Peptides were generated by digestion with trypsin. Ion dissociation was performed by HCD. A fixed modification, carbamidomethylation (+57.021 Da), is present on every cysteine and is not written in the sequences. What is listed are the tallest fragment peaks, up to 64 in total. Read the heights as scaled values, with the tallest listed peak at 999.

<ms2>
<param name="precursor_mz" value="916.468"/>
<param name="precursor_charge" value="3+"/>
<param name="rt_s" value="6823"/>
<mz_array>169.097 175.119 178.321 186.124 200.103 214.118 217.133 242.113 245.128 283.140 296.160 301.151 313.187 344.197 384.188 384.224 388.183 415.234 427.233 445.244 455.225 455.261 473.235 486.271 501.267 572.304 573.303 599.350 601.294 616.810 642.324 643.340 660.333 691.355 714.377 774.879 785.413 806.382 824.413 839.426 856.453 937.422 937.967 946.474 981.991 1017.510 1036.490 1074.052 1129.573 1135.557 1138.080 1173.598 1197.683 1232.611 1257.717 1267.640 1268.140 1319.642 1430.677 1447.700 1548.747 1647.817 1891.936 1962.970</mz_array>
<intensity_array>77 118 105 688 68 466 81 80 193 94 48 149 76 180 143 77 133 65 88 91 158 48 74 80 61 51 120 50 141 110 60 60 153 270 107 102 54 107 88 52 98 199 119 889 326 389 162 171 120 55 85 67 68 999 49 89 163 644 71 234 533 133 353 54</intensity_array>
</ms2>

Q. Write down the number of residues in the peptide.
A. 25 residues in total.

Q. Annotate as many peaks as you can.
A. 169.097: int. AP; 175.119: y1; 186.124: a2; 200.103: int. AQ; 214.118: b2; 217.133: int. PF-CO; 245.128: int. PF; 283.140: b3-H2O; 301.151: b3; 313.187: int. AQI; 344.197: int. PFV; 384.188: b4-H2O; 384.224: int. AQIA; 388.183: int. STAQ; 415.234: int. APFV; 445.244: int. PFVT; 455.225: b5-H2O; 473.235: b5; 573.303: int. PFVTQ; 601.294: b6; 616.810: y10++; 660.333: int. PFVTQS; 691.355: y5; 714.377: b7; 774.879: y13++; 785.413: b8; 806.382: y6; 824.413: y14++; 839.426: b9-NH3; 856.453: b9; 937.422: y7; 937.967: y16-NH3++; 946.474: y16++; 981.991: y17++; 1017.510: y18++; 1036.490: y8; 1074.052: y19++; 1129.573: y20-NH3++; 1135.557: y9; 1138.080: y20++; 1173.598: y21++; 1232.611: y10; 1267.640: y23++; 1268.140: y23++ iso1; 1319.642: y11; 1430.677: y12-NH3; 1447.700: y12; 1548.747: y13; 1647.817: y14; 1891.936: y16; 1962.970: y17

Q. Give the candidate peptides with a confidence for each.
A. NVSTAQIAAPFVTQSPVVMDCKLDR [0.99]

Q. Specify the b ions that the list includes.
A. b2, b3, b5, b6, b7, b8 and b9.

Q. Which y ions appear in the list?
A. y1, y5, y6, y7, y8, y9, y10, y11, y12, y13, y14, y16, y17, y18, y19, y20, y21 and y23.